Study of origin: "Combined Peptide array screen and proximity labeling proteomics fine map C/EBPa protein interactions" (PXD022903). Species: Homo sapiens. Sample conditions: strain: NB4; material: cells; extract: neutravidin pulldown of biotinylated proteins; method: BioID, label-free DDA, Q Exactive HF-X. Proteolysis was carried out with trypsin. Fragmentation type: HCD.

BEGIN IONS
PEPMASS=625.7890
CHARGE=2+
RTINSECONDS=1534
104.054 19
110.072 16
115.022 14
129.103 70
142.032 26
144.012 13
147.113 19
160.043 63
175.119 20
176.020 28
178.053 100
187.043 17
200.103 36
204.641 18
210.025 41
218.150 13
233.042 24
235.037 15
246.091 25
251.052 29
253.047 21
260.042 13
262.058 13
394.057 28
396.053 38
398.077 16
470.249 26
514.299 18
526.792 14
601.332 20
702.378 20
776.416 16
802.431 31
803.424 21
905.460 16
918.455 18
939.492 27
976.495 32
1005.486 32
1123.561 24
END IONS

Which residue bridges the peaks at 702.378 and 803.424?
For a gap of 101.046, the match is threonine (T), with residue mass 101.048.

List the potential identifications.
1. MNSDTTSPELR	secure, 99%

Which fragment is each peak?
175.119: y1, 514.299: y4, 601.332: y5, 702.378: y6, 803.424: y7, 918.455: y8, 1005.486: y9, 246.091: b2, 104.054: immonium M

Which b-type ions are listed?
b2.

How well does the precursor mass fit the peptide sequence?
The calculated m/z is 625.7877, so the error is +2.1 ppm.

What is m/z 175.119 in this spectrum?
m/z 175.119 = y1; the last residue (R), charge 1+.